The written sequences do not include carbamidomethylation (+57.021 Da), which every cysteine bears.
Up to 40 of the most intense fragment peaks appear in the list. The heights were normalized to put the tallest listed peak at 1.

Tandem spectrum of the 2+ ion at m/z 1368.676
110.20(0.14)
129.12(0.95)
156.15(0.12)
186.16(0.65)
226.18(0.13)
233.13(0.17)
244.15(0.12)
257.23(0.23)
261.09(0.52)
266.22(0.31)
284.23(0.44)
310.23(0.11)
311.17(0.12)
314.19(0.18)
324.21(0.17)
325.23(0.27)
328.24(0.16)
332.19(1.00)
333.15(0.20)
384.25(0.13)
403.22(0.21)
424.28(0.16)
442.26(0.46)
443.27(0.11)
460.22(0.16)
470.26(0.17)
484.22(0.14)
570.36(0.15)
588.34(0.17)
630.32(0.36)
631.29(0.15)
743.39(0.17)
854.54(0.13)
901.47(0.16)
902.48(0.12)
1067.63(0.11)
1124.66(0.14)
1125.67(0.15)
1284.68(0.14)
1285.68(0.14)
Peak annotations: 284.23 y2+ +HK, 470.26 y3+ +W, 630.32 y4+ +C, 743.39 y5+ +I, 1067.63 y8+ +PVQ, 1124.66 y9+ +G, 1284.68 y10+ +C, 261.09 b2+ +ME, 332.19 b3+ +A, 403.22 b4+ +A, 460.22 b5+ +G, 588.34 b6+ +K, 901.47 b9+ +PTD, 129.12 y1-H2O+, 266.22 y2-H2O+, 244.15 b2-NH3+, 314.19 b3-H2O+, 442.26 b5-H2O+, 570.36 b6-H2O+, 233.13 a2+, 854.54 y14++ or y6-NH3+, 110.20 immonium H, 443.27 b5-H2O+ 13C, 631.29 y4+ 13C, 902.48 b9+ 13C, 1285.68 y10+ 13C
Proposed peptide: MEAAGKPTDKPNLVCGPVQICWHK
Estimated confidence: confident, 99%
Elemental formula: C119H190N34O34S3; Theoretical neutral mass: 2735.3346 Da; Matched intensity: 72%; Bond coverage: 13 of 23; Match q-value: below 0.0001

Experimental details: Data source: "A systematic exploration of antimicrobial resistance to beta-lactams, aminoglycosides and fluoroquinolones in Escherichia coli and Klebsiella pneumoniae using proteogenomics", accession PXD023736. The sample originates from Escherichia coli. Sample conditions: material: cell pellet; medium: Mueller-Hinton II broth; time: overnight culture. Digestion protease: trypsin. MS/MS on Orbitrap Fusion Lumos, fragmentation by HCD. Low-resolution MS/MS; allow 0.5 m/z on fragment masses.